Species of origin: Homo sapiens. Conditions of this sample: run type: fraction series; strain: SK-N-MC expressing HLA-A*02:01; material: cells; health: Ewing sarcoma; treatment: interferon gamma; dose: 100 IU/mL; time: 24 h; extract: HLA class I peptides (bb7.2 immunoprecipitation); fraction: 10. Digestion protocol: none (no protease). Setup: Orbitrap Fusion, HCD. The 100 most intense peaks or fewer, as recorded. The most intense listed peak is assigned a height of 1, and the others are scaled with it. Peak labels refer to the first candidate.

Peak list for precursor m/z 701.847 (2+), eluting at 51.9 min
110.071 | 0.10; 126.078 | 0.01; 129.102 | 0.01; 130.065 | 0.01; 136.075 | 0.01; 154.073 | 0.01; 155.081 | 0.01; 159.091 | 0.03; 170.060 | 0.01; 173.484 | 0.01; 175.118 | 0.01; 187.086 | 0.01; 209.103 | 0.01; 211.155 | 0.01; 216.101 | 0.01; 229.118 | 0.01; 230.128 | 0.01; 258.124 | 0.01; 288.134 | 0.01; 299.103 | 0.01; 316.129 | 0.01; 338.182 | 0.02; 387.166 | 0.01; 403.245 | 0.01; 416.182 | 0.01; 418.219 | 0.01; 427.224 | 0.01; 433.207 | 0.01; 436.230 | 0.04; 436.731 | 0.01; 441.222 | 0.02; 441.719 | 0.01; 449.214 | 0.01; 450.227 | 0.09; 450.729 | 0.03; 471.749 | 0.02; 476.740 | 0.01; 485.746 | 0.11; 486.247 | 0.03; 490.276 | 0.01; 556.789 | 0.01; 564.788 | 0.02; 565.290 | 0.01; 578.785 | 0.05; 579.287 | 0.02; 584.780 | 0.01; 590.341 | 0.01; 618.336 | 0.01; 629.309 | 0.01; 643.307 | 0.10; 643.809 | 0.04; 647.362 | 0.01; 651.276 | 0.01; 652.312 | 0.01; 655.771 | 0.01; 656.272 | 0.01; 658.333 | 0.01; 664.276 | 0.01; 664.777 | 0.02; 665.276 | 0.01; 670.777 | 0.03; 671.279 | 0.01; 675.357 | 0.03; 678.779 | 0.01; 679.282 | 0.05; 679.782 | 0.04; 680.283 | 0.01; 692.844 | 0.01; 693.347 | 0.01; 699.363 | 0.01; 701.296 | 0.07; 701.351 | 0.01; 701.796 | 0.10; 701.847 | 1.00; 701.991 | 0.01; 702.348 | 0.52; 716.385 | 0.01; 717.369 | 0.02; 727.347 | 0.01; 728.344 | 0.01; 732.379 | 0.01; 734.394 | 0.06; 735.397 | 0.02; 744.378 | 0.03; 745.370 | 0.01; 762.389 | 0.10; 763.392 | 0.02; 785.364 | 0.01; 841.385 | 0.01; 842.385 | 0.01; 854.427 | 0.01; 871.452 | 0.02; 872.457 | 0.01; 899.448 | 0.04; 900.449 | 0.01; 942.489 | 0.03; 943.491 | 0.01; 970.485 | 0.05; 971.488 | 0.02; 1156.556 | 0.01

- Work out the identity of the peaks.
  701.85: precursor²⁺, 702.35: precursor²⁺+i, 485.75: b9²⁺, 110.07: immonium H, 643.31: b11²⁺, 762.39: b7, 450.23: b8²⁺, 734.39: a7, 970.49: b9, 578.79: b10²⁺, 899.45: b8, 643.81: b11²⁺+i, 942.49: a9, 159.09: immonium W, 744.38: b7-H2O, 486.25: b9²⁺+i, 675.36: b6, 450.73: b8²⁺+i, 871.45: a8, 763.39: b7+i, 441.22: b8-H2O²⁺, 971.49: b9+i, 579.29: b10²⁺+i, 338.18: b6²⁺, 735.40: a7+i, 316.13: internal WE, 229.12: y2-H2O, 900.45: b8+i, 692.84: precursor-H2O²⁺, 693.35: precursor-H2O²⁺+i, 618.34: b5, 258.12: internal AW, 943.49: a9+i, 647.36: a6, 1156.56: b10, 433.21: y3, 490.28: b4, 590.34: a5, 209.10: internal HA, 230.13: internal AW-CO, 872.46: a8+i, 288.13: internal WE-CO, 403.25: b3, 387.17: internal AWE, 658.33: b6-NH3, 476.74: b9-H2O²⁺, 785.36: y7

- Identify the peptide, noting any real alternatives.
  RVFSQGSHAWEV
Certainty: 99%
Other contenders: none found

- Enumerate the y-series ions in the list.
  y3 and y7.

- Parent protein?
  E3 ubiquitin-protein ligase TRIM35 (TRIM35, Q9UPQ4), residues 349 to 360.